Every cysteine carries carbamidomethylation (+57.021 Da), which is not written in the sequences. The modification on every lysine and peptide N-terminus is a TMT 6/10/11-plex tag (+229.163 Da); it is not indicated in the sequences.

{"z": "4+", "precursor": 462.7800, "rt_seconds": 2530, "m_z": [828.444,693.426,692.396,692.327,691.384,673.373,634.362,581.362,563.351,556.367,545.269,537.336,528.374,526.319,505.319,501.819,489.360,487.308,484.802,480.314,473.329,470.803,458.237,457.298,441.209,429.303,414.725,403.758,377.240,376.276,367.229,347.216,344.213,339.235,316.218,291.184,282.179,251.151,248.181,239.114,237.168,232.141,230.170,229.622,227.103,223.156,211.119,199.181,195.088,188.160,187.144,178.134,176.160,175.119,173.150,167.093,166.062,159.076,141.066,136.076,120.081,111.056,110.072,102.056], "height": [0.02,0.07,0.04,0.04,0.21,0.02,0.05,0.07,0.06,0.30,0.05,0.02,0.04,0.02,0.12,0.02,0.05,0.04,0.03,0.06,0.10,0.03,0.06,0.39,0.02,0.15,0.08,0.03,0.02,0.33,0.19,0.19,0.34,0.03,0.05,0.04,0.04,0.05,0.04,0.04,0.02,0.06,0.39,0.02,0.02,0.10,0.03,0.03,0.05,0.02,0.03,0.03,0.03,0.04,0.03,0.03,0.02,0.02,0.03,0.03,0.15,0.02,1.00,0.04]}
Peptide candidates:
* NLVHIITHGEEK 90%
Mods: only the fixed ones
Chemical formula: C77[13C]8H140N20[15N]2O23
Calculated monoisotopic mass: 1847.0671 Da
Error: +12.9 ppm
Bonds covered: 10 of 11
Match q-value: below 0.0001
Source protein: Myosin regulatory light chain 2, ventricular/cardiac muscle isoform (Myl2, P51667)
Protein positions: 154-165
Protein's organism: Mus musculus
Neutral mass: 1847.091 Da
Explained peaks: 102.06 immonium E, 110.07 immonium H, 167.09 internal HG-28, 195.09 internal HG, 211.12 internal TH-28, 223.16 internal HI-28, 230.17 intact tag, 239.11 internal TH, 251.15 internal HI, 316.22 a1, 344.21 b1, 347.22 b4^2, 376.28 y1, 403.76 b5^2, 414.73 y5^2, 429.30 a2, 457.30 b2, 487.31 y2-18, 501.82 b7-18^2, 505.32 y2, 528.37 a3, 556.37 b3, 634.36 y3, 673.37 y4-18, 691.38 y4, 693.43 b4, 828.44 y5

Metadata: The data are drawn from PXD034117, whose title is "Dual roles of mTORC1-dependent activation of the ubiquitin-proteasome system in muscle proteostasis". Biological source: Mus musculus. Conditions of this sample: material: skeletal muscle. The proteins were cleaved with trypsin. Measured on Q Exactive HF.